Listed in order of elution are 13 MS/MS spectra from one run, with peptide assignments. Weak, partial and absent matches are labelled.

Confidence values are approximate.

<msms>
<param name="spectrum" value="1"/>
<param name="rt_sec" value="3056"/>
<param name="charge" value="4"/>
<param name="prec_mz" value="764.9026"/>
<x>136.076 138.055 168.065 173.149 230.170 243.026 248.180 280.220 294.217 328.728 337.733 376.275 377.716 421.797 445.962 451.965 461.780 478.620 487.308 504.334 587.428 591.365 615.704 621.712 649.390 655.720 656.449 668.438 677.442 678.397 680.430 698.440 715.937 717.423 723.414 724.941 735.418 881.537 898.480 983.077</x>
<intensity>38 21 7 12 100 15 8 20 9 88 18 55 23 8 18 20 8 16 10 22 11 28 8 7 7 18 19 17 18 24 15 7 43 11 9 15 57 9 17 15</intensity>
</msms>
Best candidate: [TMT6plex]-K[TMT6plex]S[Phospho]PVGK[TMT6plex]S[Phospho]PPSTGSTYGSSQK[TMT6plex] (confidence 40%); alternatively [TMT6plex]-K[TMT6plex]S[Phospho]PVGK[TMT6plex]SPPS[Phospho]TGSTYGSSQK[TMT6plex] (confidence 15%); alternatively [TMT6plex]-K[TMT6plex]S[Phospho]PVGK[TMT6plex]SPPSTGS[Phospho]TYGSSQK[TMT6plex] (confidence 10%); alternatively [TMT6plex]-K[TMT6plex]S[Phospho]PVGK[TMT6plex]SPPST[Phospho]GSTYGSSQK[TMT6plex] (confidence 10%)
Same sequence; the site is what is uncertain.
Fragment matches (top candidate): {"376.275": "y_1 +K[TMT6plex]", "504.334": "y_2 +Q", "591.365": "y_3 +S", "678.397": "y_4 +S", "735.418": "y_5 +G", "898.480": "y_6 +Y", "587.428": "b_1 +[TMT6plex]-K[TMT6plex]", "294.217": "b_1^2", "377.716": "b_2^2 +S[Phospho]", "487.308": "y_2-NH3", "656.449": "b_2-H3PO4", "328.728": "b_2-H3PO4^2", "136.076": "imm Y", "230.170": "intact tag"}

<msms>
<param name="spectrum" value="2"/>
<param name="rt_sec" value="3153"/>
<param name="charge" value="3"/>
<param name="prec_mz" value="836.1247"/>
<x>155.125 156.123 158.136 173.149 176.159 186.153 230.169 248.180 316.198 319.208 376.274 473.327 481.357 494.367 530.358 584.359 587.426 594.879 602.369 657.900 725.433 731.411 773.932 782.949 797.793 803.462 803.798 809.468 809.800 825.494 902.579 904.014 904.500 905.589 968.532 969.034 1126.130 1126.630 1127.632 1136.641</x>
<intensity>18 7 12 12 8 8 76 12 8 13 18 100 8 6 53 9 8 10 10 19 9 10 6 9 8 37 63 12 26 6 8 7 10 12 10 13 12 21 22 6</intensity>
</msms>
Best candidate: [TMT6plex]-K[TMT6plex]K[TMT6plex]DEGS[Phospho]YSLEEPK[TMT6plex] (confidence 95%)
Elemental formula: C97[13C]16H185N20[15N]4O36P
Order not shown by the fragments: K2-D3, G5-L9
Fragment matches: {"376.274": "y_1 +K[TMT6plex]", "473.327": "y_2 +P", "602.369": "y_3 +E", "731.411": "y_4 +E", "587.426": "b_1 +[TMT6plex]-K[TMT6plex]", "530.358": "b_3^2 +K[TMT6plex]D", "594.879": "b_4^2 +E", "584.359": "y_3-H2O", "657.900": "b_6-H3PO4^2", "782.949": "b_8-H3PO4^2", "904.014": "b_10-H3PO4^2", "968.532": "b_11-H3PO4^2", "803.462": "prec-H3PO4^3", "230.169": "intact tag", "803.798": "prec-H3PO4^3 13C", "969.034": "b_11-H3PO4^2 13C"}

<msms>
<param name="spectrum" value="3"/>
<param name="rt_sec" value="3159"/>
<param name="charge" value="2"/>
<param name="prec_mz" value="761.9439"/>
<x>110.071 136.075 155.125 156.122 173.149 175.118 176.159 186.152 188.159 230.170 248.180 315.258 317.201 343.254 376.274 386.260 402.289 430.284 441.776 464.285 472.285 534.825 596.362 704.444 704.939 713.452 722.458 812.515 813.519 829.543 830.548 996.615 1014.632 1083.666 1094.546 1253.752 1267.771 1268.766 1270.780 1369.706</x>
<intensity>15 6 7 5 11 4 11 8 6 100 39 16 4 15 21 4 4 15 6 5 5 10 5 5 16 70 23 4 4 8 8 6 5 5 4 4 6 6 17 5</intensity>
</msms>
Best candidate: [TMT6plex]-LSPS[Phospho]PSLRK[TMT6plex] (confidence 95%)
Elemental formula: C59[13C]8H118N15[15N]2O20P
Order not shown by the fragments: P3-S4, P5-R8
Fragment matches: {"376.274": "y_1 +K[TMT6plex]", "829.543": "y_5", "343.254": "b_1 +[TMT6plex]-L", "430.284": "b_2 +S", "812.515": "y_5-NH3", "596.362": "b_4-H3PO4", "315.258": "a_1", "402.289": "a_2", "230.170": "intact tag", "830.548": "y_5 13C"}

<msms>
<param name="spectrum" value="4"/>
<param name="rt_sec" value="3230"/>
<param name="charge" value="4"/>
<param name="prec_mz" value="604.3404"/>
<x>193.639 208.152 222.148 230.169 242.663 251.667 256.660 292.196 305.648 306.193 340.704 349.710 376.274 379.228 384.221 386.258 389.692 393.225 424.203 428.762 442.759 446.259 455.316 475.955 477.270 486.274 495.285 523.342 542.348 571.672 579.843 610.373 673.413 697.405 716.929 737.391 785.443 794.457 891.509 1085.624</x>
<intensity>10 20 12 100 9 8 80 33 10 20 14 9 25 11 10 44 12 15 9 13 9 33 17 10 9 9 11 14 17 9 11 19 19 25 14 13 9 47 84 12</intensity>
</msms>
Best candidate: [TMT6plex]-RGS[Phospho]VSSVSPK[TMT6plex]PPSSFK[TMT6plex] (confidence 99%)
Elemental formula: C96[13C]12H180N24[15N]3O32P
Order not shown by the fragments: V4-V7, P9-K10
Fragment matches: {"376.274": "y_1 +K[TMT6plex]", "523.342": "y_2 +F", "610.373": "y_3 +S", "697.405": "y_4 +S", "794.457": "y_5 +P", "891.509": "y_6 +P", "446.259": "y_6^2", "673.413": "y_8^2 +PK[TMT6plex]", "716.929": "y_9^2 +S", "193.639": "b_1^2 +[TMT6plex]-R", "222.148": "b_2^2 +G", "305.648": "b_3^2 +S[Phospho]", "256.660": "b_3-H3PO4^2", "306.193": "b_4-H3PO4^2", "349.710": "b_5-H3PO4^2", "389.692": "b_5-H2O^2", "785.443": "b_6-H3PO4", "393.225": "b_6-H3PO4^2", "442.759": "b_7-H3PO4^2", "486.274": "b_8-H3PO4^2", "579.843": "prec-H3PO4^4", "455.316": "int. PK[TMT6plex]", "542.348": "int. SPK[TMT6plex]", "230.169": "intact tag"}

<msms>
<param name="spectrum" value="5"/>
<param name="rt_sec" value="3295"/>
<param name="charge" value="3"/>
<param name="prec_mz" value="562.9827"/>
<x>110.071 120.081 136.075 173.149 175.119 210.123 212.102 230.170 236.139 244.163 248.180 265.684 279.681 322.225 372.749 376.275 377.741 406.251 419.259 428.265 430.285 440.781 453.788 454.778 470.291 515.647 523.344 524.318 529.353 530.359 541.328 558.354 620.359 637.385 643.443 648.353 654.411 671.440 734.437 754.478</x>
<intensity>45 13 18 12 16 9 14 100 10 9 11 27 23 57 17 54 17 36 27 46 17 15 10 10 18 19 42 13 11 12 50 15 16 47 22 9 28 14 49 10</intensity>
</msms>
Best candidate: [TMT6plex]-RTAIT[Phospho]TPNFK[TMT6plex] (confidence 85%); alternatively [TMT6plex]-RTAITT[Phospho]PNFK[TMT6plex] (confidence 15%)
Same sequence; the site is what is uncertain.
Elemental formula: C67[13C]8H126N17[15N]2O22P
Order not shown by the fragments: R1-T2, T5-T6
Fragment matches (top candidate): {"376.275": "y_1 +K[TMT6plex]", "523.344": "y_2 +F", "637.385": "y_3 +N", "734.437": "y_4 +P", "244.163": "b_2^2 +[TMT6plex]-RT", "558.354": "b_3 +A", "279.681": "b_3^2", "671.440": "b_4 +I", "620.359": "y_3-NH3", "470.291": "b_2-NH3", "541.328": "b_3-NH3", "654.411": "b_4-NH3", "754.478": "b_5-H3PO4", "377.741": "b_5-H3PO4^2", "428.265": "b_6-H3PO4^2", "530.359": "a_3", "643.443": "a_4", "212.102": "int. PN", "120.081": "imm F", "230.170": "intact tag"}

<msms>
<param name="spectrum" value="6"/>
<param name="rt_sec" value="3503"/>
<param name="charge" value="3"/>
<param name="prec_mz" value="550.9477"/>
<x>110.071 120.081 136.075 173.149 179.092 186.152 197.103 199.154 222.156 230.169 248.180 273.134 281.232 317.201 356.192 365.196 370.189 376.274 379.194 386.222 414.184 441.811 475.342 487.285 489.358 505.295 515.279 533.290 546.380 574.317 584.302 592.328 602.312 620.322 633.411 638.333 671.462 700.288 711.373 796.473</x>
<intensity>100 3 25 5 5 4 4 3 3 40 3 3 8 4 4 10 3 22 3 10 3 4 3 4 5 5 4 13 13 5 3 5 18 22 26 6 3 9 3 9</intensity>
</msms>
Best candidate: [TMT6plex]-SS[Phospho]FSHYSGLK[TMT6plex] (confidence 95%); alternatively [TMT6plex]-S[Phospho]SFSHYSGLK[TMT6plex] (confidence 5%)
Same sequence; the site is what is uncertain.
Elemental formula: C66[13C]8H114N15[15N]2O23P
Order not shown by the fragments: S2-H5
Fragment matches (top candidate): {"376.274": "y_1 +K[TMT6plex]", "489.358": "y_2 +L", "546.380": "y_3 +G", "633.411": "y_4 +S", "796.473": "y_5 +Y", "317.201": "b_1 +[TMT6plex]-S", "386.222": "b_2-H3PO4", "533.290": "b_3-H3PO4", "620.322": "b_4-H3PO4", "700.288": "b_4-H2O", "379.194": "b_5-H3PO4^2", "110.071": "imm H", "120.081": "imm F", "136.075": "imm Y", "230.169": "intact tag"}

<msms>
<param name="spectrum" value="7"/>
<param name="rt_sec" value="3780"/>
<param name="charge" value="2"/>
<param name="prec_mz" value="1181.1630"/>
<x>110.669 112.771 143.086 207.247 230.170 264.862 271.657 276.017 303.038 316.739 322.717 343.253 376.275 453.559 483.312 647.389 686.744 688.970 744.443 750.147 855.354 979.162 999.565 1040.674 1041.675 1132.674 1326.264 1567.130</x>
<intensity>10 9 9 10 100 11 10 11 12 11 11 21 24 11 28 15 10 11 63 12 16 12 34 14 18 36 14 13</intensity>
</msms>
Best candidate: [TMT6plex]-LAS[Phospho]PMK[TMT6plex]PVPGTPPSSK[TMT6plex] (confidence 90%)
Elemental formula: C95[13C]12H181N21[15N]3O30PS
Order not shown by the fragments: A2-V8, P9-T11, P13-S15
Fragment matches: {"376.275": "y_1 +K[TMT6plex]", "647.389": "y_4 +PSS", "744.443": "y_5 +P", "999.565": "y_8 +PGT", "343.253": "b_1 +[TMT6plex]-L", "483.312": "b_3-H3PO4", "230.170": "intact tag"}

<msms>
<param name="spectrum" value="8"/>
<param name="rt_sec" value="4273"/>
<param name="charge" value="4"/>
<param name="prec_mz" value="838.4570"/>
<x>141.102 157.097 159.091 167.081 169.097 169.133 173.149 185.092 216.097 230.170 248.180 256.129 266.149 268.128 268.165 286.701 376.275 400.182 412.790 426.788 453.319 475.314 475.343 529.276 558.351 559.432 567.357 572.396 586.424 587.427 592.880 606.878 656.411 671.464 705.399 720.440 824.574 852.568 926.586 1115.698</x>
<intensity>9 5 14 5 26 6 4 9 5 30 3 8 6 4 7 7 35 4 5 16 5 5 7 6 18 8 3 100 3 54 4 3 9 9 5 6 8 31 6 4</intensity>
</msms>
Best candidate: [TMT6plex]-K[TMT6plex]PPAPPS[Phospho]PVQSQSPSTNWSPAVPVK[TMT6plex] (confidence 99%)
Elemental formula: C141[13C]12H244N34[15N]3O44P
Order not shown by the fragments: P2-A4, P6-V9, Q10-W18, S19-A21
Fragment matches: {"376.275": "y_1 +K[TMT6plex]", "475.343": "y_2 +V", "572.396": "y_3 +P", "286.701": "y_3^2", "671.464": "y_4 +V", "926.586": "y_7 +SPA", "587.427": "b_1 +[TMT6plex]-K[TMT6plex]", "852.568": "b_4 +PPA", "426.788": "b_4^2", "475.314": "b_5^2 +P", "705.399": "b_9^2", "1115.698": "b_7-H3PO4", "558.351": "b_7-H3PO4^2", "606.878": "b_8-H3PO4^2", "656.411": "b_9-H3PO4^2", "720.440": "b_10-H3PO4^2", "559.432": "a_1", "824.574": "a_4", "141.102": "int. PA-CO", "157.097": "int. SP-CO", "167.081": "int. SP-H2O", "169.097": "int. PA", "185.092": "int. SP", "216.097": "int. QS", "256.129": "int. SPA", "266.149": "int. PPA", "268.165": "int. PAV", "400.182": "int. SQSP", "159.091": "imm W", "230.170": "intact tag"}

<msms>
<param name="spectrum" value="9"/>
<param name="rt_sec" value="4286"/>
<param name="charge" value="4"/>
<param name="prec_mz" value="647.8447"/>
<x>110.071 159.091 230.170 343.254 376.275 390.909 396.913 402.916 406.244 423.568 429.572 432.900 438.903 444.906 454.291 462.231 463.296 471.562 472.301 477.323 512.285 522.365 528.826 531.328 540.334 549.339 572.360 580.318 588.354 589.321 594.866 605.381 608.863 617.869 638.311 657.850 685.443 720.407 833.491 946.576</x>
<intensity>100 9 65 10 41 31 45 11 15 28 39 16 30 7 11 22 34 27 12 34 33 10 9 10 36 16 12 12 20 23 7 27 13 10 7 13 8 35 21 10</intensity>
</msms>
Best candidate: [TMT6plex]-IS[Phospho]SK[TMT6plex]S[Phospho]PGHMVILDQTK[TMT6plex] (confidence 50%); alternatively [TMT6plex]-ISS[Phospho]K[TMT6plex]S[Phospho]PGHMVILDQTK[TMT6plex] (confidence 35%); alternatively [TMT6plex]-IS[Phospho]S[Phospho]K[TMT6plex]SPGHMVILDQTK[TMT6plex] (confidence 15%)
Same sequence; the site is what is uncertain.
Fragment matches (top candidate): {"376.275": "y_1 +K[TMT6plex]", "477.323": "y_2 +T", "605.381": "y_3 +Q", "720.407": "y_4 +D", "833.491": "y_5 +L", "946.576": "y_6 +I", "343.254": "b_1 +[TMT6plex]-I", "638.311": "b_7^2", "471.562": "b_8^3 +H", "588.354": "y_3-NH3", "512.285": "b_5-H3PO4^2", "589.321": "b_7-H3PO4^2", "657.850": "b_8-H3PO4^2", "110.071": "imm H", "230.170": "intact tag"}

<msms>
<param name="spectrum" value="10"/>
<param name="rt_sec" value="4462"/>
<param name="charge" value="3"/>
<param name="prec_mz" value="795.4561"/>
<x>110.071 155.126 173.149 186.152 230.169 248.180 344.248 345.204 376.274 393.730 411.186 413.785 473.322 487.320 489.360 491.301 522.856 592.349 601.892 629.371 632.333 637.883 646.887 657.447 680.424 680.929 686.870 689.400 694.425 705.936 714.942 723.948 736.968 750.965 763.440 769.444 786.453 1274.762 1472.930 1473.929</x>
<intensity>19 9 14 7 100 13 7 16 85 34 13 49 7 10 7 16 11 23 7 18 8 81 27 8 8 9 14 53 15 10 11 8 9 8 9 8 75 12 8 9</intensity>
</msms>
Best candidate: [TMT6plex]-RK[TMT6plex]T[Phospho]FVSDLLPPTDK[TMT6plex] (confidence 99%)
Elemental formula: C97[13C]12H182N22[15N]3O31P
Order not shown by the fragments: R1-D7
Fragment matches: {"376.274": "y_1 +K[TMT6plex]", "491.301": "y_2 +D", "592.349": "y_3 +T", "689.400": "y_4 +P", "345.204": "y_4^2", "786.453": "y_5 +P", "393.730": "y_5^2", "686.870": "b_7^2", "413.785": "b_3-H3PO4^2", "487.320": "b_4-H3PO4^2", "1274.762": "b_7-H3PO4", "637.883": "b_7-H3PO4^2", "694.425": "b_8-H3PO4^2", "750.965": "b_9-H3PO4^2", "411.186": "int. PPTD", "230.169": "intact tag"}

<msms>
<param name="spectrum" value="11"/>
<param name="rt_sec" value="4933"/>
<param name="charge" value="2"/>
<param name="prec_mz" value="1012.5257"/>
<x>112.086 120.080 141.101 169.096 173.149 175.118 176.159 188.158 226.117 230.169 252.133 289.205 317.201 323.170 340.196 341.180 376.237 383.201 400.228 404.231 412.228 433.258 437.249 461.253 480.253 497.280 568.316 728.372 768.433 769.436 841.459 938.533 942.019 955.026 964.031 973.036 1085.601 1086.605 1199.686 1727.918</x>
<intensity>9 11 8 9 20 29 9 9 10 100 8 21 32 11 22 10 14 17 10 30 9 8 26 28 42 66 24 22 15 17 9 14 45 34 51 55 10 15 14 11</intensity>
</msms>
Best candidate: [TMT6plex]-SSGPTS[Phospho]LFAVTVAPPGAR (confidence 50%); alternatively [TMT6plex]-SSGPT[Phospho]SLFAVTVAPPGAR (confidence 45%)
Same sequence; the site is what is uncertain.
Fragment matches (top candidate): {"175.118": "y_1 +R", "400.228": "y_4 +PGA", "497.280": "y_5 +P", "568.316": "y_6 +A", "768.433": "y_8 +TV", "938.533": "y_10 +AV", "1085.601": "y_11 +F", "317.201": "b_1 +[TMT6plex]-S", "404.231": "b_2 +S", "461.253": "b_3 +G", "383.201": "y_4-NH3", "480.253": "y_5-NH3", "728.372": "b_6-H3PO4", "841.459": "b_7-H3PO4", "289.205": "a_1", "376.237": "a_2", "433.258": "a_3", "141.101": "int. AP-CO", "169.096": "int. AP", "226.117": "int. PGA", "252.133": "int. PPG", "323.170": "int. APPG", "112.086": "imm R-NH3", "120.080": "imm F", "230.169": "intact tag"}

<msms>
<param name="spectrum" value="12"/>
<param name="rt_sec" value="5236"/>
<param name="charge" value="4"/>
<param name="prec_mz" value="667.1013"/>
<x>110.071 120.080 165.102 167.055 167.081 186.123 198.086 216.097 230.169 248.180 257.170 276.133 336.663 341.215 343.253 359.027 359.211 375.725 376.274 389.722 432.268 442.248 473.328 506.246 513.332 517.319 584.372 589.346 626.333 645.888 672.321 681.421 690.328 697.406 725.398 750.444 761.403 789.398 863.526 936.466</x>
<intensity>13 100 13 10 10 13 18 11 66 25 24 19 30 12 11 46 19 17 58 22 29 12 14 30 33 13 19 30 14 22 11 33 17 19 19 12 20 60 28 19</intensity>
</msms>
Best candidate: [TMT6plex]-EM[Oxidation]PSVFQNVLGSAVLS[Phospho]PAHK[TMT6plex] (confidence 99%)
Elemental formula: C110[13C]8H192N27[15N]2O36PS
Order not shown by the fragments: P3-S4, Q7-S16
Fragment matches: {"376.274": "y_1 +K[TMT6plex]", "513.332": "y_2 +H", "257.170": "y_2^2", "584.372": "y_3 +A", "681.421": "y_4 +P", "341.215": "y_4^2", "626.333": "y_15^3", "359.211": "b_1 +[TMT6plex]-E", "506.246": "b_2 +M[Oxidation]", "690.328": "b_4 +PS", "789.398": "b_5 +V", "936.466": "b_6 +F", "750.444": "y_5-H3PO4", "375.725": "y_5-H3PO4^2", "863.526": "y_6-H3PO4", "432.268": "y_6-H3PO4^2", "517.319": "y_8-H3PO4^2", "589.346": "y_10-H3PO4^2", "645.888": "y_11-H3PO4^2", "442.248": "b_2-CH4SO", "672.321": "b_4-H2O", "725.398": "b_5-CH4SO", "761.403": "a_5", "198.086": "int. GSA-H2O", "216.097": "int. GSA", "276.133": "int. FQ", "110.071": "imm H", "120.080": "imm F", "230.169": "intact tag"}

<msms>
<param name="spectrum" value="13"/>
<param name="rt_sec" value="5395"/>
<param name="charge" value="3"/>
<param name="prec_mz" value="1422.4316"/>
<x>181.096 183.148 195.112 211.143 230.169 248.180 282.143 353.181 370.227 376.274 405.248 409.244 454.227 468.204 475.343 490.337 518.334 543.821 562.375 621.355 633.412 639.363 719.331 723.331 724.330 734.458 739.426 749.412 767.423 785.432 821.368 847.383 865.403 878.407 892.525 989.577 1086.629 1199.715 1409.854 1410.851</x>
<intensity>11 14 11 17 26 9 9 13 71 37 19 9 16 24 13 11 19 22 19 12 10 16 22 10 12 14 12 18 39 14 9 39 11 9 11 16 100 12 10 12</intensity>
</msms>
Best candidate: [TMT6plex]-AS[Phospho]PATQPPPLLPPSATGPDATVGGPAPTPLLPPSATASVK[TMT6plex] (confidence 90%)
Elemental formula: C184[13C]8H313N44[15N]2O60P
Order not shown by the fragments: A1-S2, P3-Q6, P7-T28, P29-L30, S34-A35
Fragment matches: {"376.274": "y_1 +K[TMT6plex]", "475.343": "y_2 +V", "562.375": "y_3 +S", "633.412": "y_4 +A", "734.458": "y_5 +T", "892.525": "y_7 +SA", "989.577": "y_8 +P", "1086.629": "y_9 +P", "543.821": "y_9^2", "1199.715": "y_10 +L", "1409.854": "y_12 +PL", "468.204": "b_2 +[TMT6plex]-AS[Phospho]", "865.403": "b_6", "370.227": "b_2-H3PO4", "639.363": "b_5-H3PO4", "719.331": "b_5-H2O", "767.423": "b_6-H3PO4", "847.383": "b_6-H2O", "183.148": "int. PL-CO", "195.112": "int. PP", "211.143": "int. PL", "282.143": "int. PPS", "353.181": "int. PPSA", "405.248": "int. PPPL", "409.244": "int. PTPL", "454.227": "int. PPSAT", "518.334": "int. PPPLL", "230.169": "intact tag", "1410.851": "y_12 13C"}

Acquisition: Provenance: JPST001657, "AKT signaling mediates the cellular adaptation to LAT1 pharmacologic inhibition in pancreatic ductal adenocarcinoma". Sample organism: Homo sapiens. The proteins were cleaved with trypsin. Spectra were acquired on Q Exactive.